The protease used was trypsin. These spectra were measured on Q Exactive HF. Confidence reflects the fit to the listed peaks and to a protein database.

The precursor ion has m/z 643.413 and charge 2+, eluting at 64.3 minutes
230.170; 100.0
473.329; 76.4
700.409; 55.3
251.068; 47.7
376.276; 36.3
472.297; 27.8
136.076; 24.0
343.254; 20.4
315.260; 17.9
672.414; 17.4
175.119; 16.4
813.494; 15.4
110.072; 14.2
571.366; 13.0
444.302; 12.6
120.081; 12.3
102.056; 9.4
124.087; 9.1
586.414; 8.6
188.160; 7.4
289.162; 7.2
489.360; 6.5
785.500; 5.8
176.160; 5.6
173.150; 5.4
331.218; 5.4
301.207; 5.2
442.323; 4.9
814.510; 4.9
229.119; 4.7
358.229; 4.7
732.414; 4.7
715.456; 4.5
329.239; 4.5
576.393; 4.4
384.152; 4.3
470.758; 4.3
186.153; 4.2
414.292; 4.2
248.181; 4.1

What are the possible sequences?
(+229.16)-IEVEIPK(+229.16) (firm)

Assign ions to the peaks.
376.276 [y1], 473.329 [y2], 586.414 [y3], 715.456 [y4], 358.229 [y4^2], 343.254 [b1], 472.297 [b2], 571.366 [b3], 700.409 [b4], 813.494 [b5], 315.260 [a1], 444.302 [a2], 672.414 [a4], 785.500 [a5], 229.119 [int(EV)], 102.056 [E immonium], 230.170 [cleaved tag]

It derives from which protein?
RNA polymerase-associated protein LEO1 (Leo1, Q5XJE5), residues 359 to 365.

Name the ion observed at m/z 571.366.
The peak at m/z 571.366 is b3: the first 3 residues (IEV), charge 1+.

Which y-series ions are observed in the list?
y1, y2, y3 and y4.

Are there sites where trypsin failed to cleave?
Zero.